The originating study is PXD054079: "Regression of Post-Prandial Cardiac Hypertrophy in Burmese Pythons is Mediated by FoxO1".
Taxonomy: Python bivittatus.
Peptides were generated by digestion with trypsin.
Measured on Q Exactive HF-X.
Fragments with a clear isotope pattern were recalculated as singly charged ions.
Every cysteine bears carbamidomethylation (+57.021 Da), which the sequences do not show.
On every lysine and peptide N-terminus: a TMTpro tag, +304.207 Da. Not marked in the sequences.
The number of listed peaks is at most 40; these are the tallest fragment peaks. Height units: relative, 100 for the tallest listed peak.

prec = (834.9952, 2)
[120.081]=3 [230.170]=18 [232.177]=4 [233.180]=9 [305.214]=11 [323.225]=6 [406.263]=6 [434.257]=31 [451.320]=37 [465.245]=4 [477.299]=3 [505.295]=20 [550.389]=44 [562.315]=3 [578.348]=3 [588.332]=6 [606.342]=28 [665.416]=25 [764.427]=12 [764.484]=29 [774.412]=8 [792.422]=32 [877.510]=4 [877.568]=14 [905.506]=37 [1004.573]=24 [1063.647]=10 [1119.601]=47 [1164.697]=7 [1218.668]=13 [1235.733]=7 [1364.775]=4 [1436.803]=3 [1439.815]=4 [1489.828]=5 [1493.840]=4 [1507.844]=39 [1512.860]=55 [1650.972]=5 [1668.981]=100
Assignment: EATWIVDVK
Match confidence: firm
PTMs: only the fixed ones | Monoisotopic mass: 1667.9744 Da | Error: +0.9 ppm | Matched intensity: 77% | Bonds covered: 8 of 8 | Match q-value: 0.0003 | Source protein: Sterol carrier protein 2 (SCP2, A0A9F2WCJ2) | Protein's organism: Python bivittatus | Measured neutral mass: 1667.976 Da | Residues the ladder does not order: none
Marked peaks: 305.214 [whole tag], 406.263 [a1], 434.257 [b1], 451.320 [y1], 477.299 [a2], 505.295 [b2], 550.389 [y2], 578.348 [a3], 588.332 [b3-H2O], 606.342 [b3], 665.416 [y3], 764.427 [a4], 764.484 [y4], 774.412 [b4-H2O], 792.422 [b4], 877.510 [a5], 877.568 [y5], 905.506 [b5], 1004.573 [b6], 1063.647 [y6], 1119.601 [b7], 1164.697 [y7], 1218.668 [b8], 1235.733 [y8], 1668.981 [p]